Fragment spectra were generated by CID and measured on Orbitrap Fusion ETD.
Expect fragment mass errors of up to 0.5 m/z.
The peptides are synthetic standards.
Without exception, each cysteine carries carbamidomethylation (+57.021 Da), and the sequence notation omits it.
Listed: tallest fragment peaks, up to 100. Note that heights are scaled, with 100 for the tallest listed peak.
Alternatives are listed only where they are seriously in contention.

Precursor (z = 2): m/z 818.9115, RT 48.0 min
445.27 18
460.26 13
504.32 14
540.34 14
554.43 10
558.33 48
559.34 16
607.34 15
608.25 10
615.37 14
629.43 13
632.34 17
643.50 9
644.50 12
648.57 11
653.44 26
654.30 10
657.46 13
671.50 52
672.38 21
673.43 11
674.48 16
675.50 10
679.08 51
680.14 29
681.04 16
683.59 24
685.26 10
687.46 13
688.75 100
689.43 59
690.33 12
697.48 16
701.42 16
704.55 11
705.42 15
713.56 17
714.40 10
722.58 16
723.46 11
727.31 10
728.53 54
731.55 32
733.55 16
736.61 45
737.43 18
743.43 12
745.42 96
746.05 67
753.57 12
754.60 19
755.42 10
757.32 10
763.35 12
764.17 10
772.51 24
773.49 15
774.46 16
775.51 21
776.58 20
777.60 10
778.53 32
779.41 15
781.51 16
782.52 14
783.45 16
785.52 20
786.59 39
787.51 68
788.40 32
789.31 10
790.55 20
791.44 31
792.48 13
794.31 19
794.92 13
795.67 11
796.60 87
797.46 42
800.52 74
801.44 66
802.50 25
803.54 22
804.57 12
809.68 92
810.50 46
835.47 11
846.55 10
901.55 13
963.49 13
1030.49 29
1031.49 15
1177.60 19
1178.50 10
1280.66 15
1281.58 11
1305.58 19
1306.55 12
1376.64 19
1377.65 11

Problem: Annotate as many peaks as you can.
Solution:
460.26,y4
607.34,y5
657.46,b6-NH3
674.48,b6
736.61,y6
737.43,y6 13C
745.42,b13++
785.52,b7-NH3
809.68,p-H2O++
835.47,y7
901.55,b8
963.49,y8
1030.49,b9
1031.49,b9 13C
1177.60,b10
1178.50,b10 13C
1280.66,y11
1281.58,y11 13C
1305.58,b11
1306.55,b11 13C

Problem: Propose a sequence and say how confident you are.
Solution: NEIGM(ox)LKVEFQALE
Conf.: 0.90

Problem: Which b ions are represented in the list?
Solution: b6, b8, b9, b10, b11 and b13.

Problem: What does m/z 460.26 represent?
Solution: You are looking at y4 at m/z 460.26, which corresponds to the last 4 residues (QALE), charge 1+.

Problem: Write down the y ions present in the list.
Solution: y4, y5, y6, y7, y8 and y11.